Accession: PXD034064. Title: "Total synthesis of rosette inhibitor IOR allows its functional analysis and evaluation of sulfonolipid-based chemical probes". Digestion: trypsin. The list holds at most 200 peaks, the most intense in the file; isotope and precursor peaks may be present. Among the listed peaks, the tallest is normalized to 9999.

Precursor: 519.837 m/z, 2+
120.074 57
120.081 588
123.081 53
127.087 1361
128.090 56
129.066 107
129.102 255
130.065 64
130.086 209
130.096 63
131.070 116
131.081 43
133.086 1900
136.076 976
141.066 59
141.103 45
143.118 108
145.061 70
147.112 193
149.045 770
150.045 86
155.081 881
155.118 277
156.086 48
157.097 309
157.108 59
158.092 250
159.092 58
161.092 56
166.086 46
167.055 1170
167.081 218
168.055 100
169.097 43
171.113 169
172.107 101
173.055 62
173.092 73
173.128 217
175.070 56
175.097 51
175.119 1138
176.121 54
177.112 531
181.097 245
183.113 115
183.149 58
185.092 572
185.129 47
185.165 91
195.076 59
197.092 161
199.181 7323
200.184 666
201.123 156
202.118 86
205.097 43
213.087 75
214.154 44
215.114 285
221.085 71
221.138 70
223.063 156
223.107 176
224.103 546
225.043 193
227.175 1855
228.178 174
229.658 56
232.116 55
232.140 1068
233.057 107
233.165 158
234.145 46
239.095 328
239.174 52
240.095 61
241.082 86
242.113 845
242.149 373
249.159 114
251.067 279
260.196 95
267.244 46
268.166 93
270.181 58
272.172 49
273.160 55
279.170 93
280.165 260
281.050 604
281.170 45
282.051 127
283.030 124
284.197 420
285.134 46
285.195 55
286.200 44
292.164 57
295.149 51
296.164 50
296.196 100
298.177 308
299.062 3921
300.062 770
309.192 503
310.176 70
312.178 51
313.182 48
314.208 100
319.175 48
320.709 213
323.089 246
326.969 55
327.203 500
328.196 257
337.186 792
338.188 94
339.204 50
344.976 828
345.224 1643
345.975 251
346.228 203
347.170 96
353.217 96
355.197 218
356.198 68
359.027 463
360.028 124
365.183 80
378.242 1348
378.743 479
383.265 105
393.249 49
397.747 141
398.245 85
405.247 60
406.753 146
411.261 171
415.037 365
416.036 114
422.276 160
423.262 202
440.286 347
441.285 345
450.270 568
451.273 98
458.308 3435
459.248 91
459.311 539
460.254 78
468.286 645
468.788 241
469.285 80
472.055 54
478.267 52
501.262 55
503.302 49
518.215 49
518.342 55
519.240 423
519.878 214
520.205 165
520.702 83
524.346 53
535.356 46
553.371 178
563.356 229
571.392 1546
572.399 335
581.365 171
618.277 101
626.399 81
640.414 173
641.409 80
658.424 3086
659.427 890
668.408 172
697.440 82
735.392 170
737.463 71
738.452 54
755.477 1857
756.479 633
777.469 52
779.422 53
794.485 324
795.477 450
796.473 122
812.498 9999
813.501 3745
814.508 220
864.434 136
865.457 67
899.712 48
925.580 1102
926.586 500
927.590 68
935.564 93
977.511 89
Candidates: {"LLGPSILLGR": "high, 99%"}
Mods: none
Formula: C48H87N13O12
Calculated mass: 1037.6597 Da
Matched intensity: 68%
Backbone bonds with an ion: 9 of 9
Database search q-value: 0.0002
Species: Salpingoeca rosetta
Neutral mass: 1037.659 Da
Peak assignments: internal GP-CO at 127.087; internal GP-CO M+1 at 128.090; internal LG-CO at 143.118; internal GP at 155.081; internal GP M+1 at 156.086; internal PS-CO at 157.097; y1-H2O+ at 157.108; y1-NH3+ at 158.092; internal PS-H2O at 167.081; internal LG at 171.113; internal SI-CO at 173.128; y1+ at 175.119; y1+ M+1 at 176.121; internal SI-H2O at 183.113; internal PS at 185.092; a2+ at 199.181; a2+ M+1 at 200.184; internal SI at 201.123; y2-NH3+ at 215.114; internal GPS-H2O at 224.103; b2+ at 227.175; b2+ M+1 at 228.178; y2+ at 232.140; internal GPS at 242.113; internal LGP at 268.166; internal PSI-H2O at 280.165; internal PSI-H2O M+1 at 281.170; b3+ at 284.197; internal SIL-H2O at 296.196; internal PSI at 298.177; internal SIL at 314.208; y6-H2O++ at 320.709; y3-NH3+ at 328.196; y3+ at 345.224; y3+ M+1 at 346.228; internal LGPS at 355.197; internal LGPS M+1 at 356.198; y7++ at 378.242; y7++ M+1 at 378.743; y8-H2O++ at 397.747; y8++ at 406.753; internal PSIL at 411.261; a5+ at 440.286; b5-H2O+ at 450.270; b5-H2O+ M+1 at 451.273; y4+ at 458.308; y4+ M+1 at 459.311; b5+ at 468.286; b5+ M+1 at 469.285; internal PSILL at 524.346; a6+ at 553.371; b6-H2O+ at 563.356; y5+ at 571.392; y5+ M+1 at 572.399; b6+ at 581.365; y6-H2O+ at 640.414; y6+ at 658.424; y6+ M+1 at 659.427; y7-H2O+ at 737.463; y7-NH3+ at 738.452; y7+ at 755.477; y7+ M+1 at 756.479; y8-H2O+ at 794.485; y8-NH3+ at 795.477; y8-NH3+ M+1 at 796.473; y8+ at 812.498; y8+ M+1 at 813.501; y8+ M+2 at 814.508; y9+ at 925.580; y9+ M+1 at 926.586; y9+ M+2 at 927.590